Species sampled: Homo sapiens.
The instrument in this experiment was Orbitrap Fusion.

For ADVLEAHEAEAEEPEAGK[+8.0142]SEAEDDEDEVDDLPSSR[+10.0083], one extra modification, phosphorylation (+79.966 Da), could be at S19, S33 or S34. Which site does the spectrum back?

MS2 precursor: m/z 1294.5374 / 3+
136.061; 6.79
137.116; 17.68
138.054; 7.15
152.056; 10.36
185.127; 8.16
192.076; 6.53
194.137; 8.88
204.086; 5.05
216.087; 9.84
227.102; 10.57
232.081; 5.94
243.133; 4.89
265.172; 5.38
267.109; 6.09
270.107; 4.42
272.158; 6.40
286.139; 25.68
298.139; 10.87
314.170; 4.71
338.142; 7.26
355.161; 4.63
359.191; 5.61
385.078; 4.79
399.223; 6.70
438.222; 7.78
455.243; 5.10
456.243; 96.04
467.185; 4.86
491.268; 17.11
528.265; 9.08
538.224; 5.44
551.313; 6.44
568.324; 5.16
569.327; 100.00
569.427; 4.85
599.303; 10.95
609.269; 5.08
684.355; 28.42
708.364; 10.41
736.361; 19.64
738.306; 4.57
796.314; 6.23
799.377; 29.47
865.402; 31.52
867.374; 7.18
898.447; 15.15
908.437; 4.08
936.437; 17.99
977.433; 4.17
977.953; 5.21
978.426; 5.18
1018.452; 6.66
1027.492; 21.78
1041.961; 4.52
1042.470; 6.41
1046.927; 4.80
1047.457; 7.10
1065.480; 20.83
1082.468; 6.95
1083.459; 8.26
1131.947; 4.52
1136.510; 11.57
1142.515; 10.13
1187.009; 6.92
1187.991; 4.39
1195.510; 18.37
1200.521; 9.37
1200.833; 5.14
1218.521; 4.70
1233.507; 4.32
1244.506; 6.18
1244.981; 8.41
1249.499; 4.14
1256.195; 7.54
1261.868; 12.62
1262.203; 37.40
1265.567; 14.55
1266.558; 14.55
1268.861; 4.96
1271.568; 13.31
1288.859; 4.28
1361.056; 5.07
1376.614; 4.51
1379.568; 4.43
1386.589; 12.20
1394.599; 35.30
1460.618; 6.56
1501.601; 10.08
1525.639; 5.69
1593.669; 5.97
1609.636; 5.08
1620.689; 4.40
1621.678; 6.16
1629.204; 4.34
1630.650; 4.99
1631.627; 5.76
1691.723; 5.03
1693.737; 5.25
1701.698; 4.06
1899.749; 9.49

The modified site is S19, giving ADVLEAHEAEAEEPEAGK[+8.0142]S[+79.9663]EAEDDEDEVDDLPSSR[+10.0083]. With the modification on S19 there is a fit to y4 at 456.243, y5 at 569.327 and y7 at 799.377; with it on S33 there is not. The fragment evidence, y4 at 456.243, y5 at 569.327 and y7 at 799.377, agrees with S19 but not with S34.

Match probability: 99%
Peak annotations: 569.327 is y5, 456.243 is y4, 1262.203 is p-H3PO4^3 isotope, 1394.599 is b13, 865.402 is b8, 799.377 is y7, 684.355 is y6, 286.139 is b3, 1027.492 is y9, 1065.480 is b10, 736.361 is b7, 1195.510 is y22-H3PO4^2, 936.437 is b9, 491.268 is int PEAGK[+8.0142], 898.447 is y8, 1265.567 is b12, 1266.558 is b12 isotope, 1271.568 is y11, 1261.868 is p-H3PO4^3, 1386.589 is y12, 1136.510 is b11, 599.303 is b6, 298.139 is int PEA, 227.102 is int EP, 708.364 is a7, 1142.515 is y10, 1501.601 is y13, 1899.749 is y17-H3PO4, 528.265 is b5, 194.137 is int GK[+8.0142], 185.127 is y1, 338.142 is int EAH, 1047.457 is b10-H2O, 399.223 is b4, 551.313 is y5-H2O, 1042.470 is b20-H3PO4^2 isotope, 272.158 is y2, 1244.506 is y22^2, 1621.678 is b15 isotope, 267.109 is int HE, 1631.627 is y14 isotope, 359.191 is y3, 265.172 is int AGK[+8.0142], 1691.723 is b16, 1630.650 is y14, 243.133 is int LE, 467.185 is int EAHE, 314.170 is int LEA, 355.161 is int PEAG, 1041.961 is b20-H3PO4^2, 1620.689 is b15, 1288.859 is p-NH3^3, 977.433 is b19-H3PO4^2, 908.437 is a9, 1701.698 is y15